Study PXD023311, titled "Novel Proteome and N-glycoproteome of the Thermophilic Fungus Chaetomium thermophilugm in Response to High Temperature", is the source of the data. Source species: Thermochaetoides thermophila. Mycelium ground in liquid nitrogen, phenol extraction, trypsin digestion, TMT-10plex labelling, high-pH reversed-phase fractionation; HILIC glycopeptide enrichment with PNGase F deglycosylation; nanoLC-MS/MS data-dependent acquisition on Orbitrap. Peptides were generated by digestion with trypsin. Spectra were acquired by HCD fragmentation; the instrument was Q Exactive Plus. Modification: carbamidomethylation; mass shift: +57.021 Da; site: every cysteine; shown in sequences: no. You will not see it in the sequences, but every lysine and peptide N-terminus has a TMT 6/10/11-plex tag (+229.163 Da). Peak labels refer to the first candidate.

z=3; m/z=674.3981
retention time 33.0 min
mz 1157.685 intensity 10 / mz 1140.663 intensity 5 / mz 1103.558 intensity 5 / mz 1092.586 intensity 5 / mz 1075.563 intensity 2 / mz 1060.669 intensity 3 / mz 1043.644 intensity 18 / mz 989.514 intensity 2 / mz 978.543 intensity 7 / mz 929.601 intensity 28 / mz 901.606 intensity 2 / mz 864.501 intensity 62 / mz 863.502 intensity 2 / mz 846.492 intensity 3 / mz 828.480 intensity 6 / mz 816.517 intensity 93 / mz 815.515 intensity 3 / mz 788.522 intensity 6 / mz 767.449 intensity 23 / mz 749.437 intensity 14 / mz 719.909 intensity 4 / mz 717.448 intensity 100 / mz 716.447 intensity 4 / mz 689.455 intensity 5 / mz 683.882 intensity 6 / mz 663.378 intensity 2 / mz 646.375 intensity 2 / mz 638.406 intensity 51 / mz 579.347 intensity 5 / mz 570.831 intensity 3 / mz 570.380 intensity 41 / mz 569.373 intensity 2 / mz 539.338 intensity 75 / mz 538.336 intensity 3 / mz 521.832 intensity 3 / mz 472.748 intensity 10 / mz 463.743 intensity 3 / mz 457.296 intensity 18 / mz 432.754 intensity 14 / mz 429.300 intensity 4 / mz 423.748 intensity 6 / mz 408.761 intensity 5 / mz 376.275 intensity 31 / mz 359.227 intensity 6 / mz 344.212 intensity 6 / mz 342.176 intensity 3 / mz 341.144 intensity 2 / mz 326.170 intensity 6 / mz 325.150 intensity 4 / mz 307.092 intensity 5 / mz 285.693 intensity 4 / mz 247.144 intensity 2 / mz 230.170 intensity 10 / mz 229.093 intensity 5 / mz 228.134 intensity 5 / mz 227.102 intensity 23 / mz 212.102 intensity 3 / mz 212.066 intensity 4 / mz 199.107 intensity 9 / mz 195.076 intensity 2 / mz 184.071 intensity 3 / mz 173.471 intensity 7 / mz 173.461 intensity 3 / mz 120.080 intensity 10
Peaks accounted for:
b4	717.45
b5	816.52
y2	539.34
y5	864.50
y3	638.41
b3	570.38
y1	376.28
b6	929.60
y4	767.45
int PE	227.10
b7	1043.64
b2	457.30
y5++	432.75
y4-H2O	749.44
F immonium	120.08
tag ion	230.17
b8	1157.69
int PE-CO	199.11
y6	978.54
a5	788.52
int PEV	326.17
y5-H2O++	423.75
b1	344.21
int NN	229.09
y7	1092.59
b8-NH3	1140.66
int IN	228.13
a4	689.46
a2	429.30
y5-H2O	846.49
int INN	342.18
int NP	212.10
y7-NH3	1075.56
int NPE	341.14
int FV	247.14
a6	901.61
First choice: NILFVINNPEVYK
Chance of being right: 99%
PTMs: only the fixed ones | Chemical formula: C90[13C]8H155N19[15N]2O24 | Calculated monoisotopic mass: 2020.1763 Da | Mass error: -1.9 ppm | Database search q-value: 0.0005 | Residues whose order the peaks leave open: none